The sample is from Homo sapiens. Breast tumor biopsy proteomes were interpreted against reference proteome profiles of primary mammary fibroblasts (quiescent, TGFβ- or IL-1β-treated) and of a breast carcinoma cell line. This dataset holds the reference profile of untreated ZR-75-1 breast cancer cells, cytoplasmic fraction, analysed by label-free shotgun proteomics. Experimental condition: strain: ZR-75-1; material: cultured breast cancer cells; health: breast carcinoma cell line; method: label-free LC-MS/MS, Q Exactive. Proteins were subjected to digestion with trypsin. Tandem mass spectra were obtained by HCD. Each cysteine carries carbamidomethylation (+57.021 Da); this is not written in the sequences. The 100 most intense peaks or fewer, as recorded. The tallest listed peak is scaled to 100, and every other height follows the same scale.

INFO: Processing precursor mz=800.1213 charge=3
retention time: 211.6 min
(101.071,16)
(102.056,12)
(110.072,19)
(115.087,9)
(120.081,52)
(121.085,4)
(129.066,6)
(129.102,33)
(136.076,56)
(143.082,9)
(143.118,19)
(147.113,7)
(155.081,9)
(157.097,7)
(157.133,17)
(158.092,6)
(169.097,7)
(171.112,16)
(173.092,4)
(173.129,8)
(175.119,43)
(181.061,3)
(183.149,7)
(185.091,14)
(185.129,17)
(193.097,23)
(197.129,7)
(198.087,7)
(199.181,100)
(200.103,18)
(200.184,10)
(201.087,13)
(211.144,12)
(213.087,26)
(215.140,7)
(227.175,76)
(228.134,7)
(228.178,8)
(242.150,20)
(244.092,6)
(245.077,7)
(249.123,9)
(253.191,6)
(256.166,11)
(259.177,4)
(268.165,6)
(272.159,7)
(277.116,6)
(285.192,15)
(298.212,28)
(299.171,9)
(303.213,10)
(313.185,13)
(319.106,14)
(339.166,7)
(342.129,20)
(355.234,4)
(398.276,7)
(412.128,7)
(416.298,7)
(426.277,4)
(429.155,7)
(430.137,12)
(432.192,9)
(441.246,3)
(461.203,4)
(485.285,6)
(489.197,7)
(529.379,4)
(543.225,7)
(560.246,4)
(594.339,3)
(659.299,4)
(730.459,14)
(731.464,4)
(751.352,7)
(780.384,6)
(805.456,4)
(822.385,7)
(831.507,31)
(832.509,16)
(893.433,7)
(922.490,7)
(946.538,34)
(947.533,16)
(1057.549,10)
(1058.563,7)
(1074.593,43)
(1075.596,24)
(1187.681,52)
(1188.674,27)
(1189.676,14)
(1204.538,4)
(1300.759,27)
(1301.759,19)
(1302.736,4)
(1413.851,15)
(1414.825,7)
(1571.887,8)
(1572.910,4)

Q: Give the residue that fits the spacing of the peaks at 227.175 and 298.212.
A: The gap amounts to 71.037; the matching residue is alanine (A) at residue mass 71.037.

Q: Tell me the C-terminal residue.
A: That is arginine (R).

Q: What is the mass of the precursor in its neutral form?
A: Mass (neutral) 2397.342 Da, computed as (m/z − 1.00728) × 3.

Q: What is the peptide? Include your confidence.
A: LLAAGLQCSALLLQDTSNLLKR
How sure: 0.99
Also possible: none close

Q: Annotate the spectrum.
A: 101.071 [immonium Q] | 158.092 [y1-NH3] | 175.119 [y1] | 199.181 [a2] | 200.103 [int AAG] | 200.184 [a2 iso1] | 227.175 [b2] | 228.178 [b2 iso1] | 242.150 [int AGL] | 256.166 [int LAA] | 272.159 [int SAL] | 298.212 [b3] | 299.171 [int GLQ] | 303.213 [y2] | 313.185 [int LAAG] | 319.106 [int CSA] | 355.234 [int LLQ] | 398.276 [a5] | 416.298 [y3] | 426.277 [b5] | 432.192 [int CSAL] | 529.379 [y4] | 594.339 [y10++] | 730.459 [y6] | 731.464 [y6 iso1] | 831.507 [y7] | 832.509 [y7 iso1] | 946.538 [y8] | 947.533 [y8 iso1] | 1057.549 [y9-NH3] | 1074.593 [y9] | 1075.596 [y9 iso1] | 1187.681 [y10] | 1188.674 [y10 iso1] | 1189.676 [y10 iso2] | 1300.759 [y11] | 1301.759 [y11 iso1] | 1413.851 [y12] | 1571.887 [y14]

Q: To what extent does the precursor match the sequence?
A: Referenced to the computed m/z of 800.1211, the error is +0.3 ppm.